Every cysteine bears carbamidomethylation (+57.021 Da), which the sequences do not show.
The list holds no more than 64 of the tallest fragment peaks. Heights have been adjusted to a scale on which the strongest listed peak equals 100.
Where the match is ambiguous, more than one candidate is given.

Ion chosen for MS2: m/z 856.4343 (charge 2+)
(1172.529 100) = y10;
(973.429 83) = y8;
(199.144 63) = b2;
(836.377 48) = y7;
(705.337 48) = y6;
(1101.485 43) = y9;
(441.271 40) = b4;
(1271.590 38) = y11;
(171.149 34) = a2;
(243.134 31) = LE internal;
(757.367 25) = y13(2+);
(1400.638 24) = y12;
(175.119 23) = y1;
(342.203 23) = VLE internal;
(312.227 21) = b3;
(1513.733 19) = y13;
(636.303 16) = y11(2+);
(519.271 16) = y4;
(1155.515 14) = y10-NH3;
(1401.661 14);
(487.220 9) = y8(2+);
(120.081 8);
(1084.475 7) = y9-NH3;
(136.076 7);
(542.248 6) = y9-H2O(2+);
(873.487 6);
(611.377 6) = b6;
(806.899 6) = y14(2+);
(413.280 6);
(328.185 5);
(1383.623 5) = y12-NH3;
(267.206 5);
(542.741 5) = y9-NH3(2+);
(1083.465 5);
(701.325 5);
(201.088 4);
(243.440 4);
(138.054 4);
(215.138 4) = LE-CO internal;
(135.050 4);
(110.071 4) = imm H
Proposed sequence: VVLEVAQHMGENMVR [0.99]
Monoisotopic mass: 1710.8545 Da | Precursor mass error: -0.3 ppm | Explained intensity: 91% | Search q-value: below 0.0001 | Source protein: ATP synthase subunit beta (LOC101264167, A0A3Q7FAC9) | Residues: 115-129 | Protein's organism: Solanum lycopersicum | Precursor neutral mass: 1710.854 Da | Order not fixed by the main ion series: G10-E11, N12-V14

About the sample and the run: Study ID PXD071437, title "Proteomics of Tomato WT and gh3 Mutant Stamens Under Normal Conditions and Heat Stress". This sample is of Solanum lycopersicum origin. Conditions of this sample: strain: Micro-Tom; material: stamens from 10 mm floral buds. The protease used was trypsin. Data acquired on Q Exactive.